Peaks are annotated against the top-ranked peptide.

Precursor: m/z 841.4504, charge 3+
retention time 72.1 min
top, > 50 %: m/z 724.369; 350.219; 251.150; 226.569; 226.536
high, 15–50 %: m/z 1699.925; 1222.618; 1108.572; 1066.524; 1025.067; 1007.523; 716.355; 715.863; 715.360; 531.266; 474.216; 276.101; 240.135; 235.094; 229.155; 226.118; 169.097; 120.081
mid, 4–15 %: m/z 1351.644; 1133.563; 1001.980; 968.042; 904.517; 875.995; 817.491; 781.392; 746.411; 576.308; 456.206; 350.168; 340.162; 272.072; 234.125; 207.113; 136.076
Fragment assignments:
235.09	y_2
240.14	internal-PAA
251.15	b_2
340.16	internal-AGNP
350.22	b_3
456.21	y_5-18
474.22	y_5
817.49	b_8
968.04	b_21^2
1025.07	b_22^2
Plausible peptides:
#1 LHVPVTAVVPAHLTGSGIGAGNPAATD (60%)
#2 anything else (40%)
Precursor neutral mass: 2521.329 Da

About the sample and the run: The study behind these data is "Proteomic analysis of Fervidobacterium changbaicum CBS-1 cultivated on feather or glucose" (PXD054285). Origin (species): Fervidobacterium changbaicum. Conditions of this sample: strain: CBS-1; genome: CP026721. Protease used: trypsin. The mass spectrometer used for acquisition was Orbitrap Exploris 480.